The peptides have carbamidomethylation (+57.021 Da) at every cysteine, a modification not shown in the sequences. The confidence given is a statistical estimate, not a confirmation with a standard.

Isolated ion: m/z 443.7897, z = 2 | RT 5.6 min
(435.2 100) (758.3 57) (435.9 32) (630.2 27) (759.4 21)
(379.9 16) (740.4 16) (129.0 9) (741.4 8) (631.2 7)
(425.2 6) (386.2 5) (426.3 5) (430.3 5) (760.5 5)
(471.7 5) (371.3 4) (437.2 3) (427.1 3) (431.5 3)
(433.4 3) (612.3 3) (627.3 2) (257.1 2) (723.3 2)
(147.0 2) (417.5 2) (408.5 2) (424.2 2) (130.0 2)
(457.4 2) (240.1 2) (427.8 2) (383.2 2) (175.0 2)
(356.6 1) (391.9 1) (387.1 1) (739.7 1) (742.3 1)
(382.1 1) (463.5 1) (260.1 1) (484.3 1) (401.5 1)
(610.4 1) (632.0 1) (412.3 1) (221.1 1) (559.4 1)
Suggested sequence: KKAEGLLK
P(correct): 0.99
Modifications: none; Elemental formula: C40H75N11O11; Monoisotopic mass: 885.5648 Da; Mass error: +0.1 ppm; Intensity explained: 44%; Bonds covered: 5 of 7; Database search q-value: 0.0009
Peak labels: [(758.3, "y7"), (630.2, "y6"), (759.4, "y7+i"), (379.9, "y7²⁺"), (740.4, "b7"), (129.0, "y1-H2O"), (631.2, "y6+i"), (430.3, "y4"), (612.3, "y6-H2O"), (627.3, "b6"), (257.1, "b2"), (723.3, "b7-NH3"), (147.0, "y1")]

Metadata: enzyme=trypsin. Tandem mass spectra were obtained on LTQ Orbitrap. Fragments were measured at unit resolution, so match them within 0.5 m/z.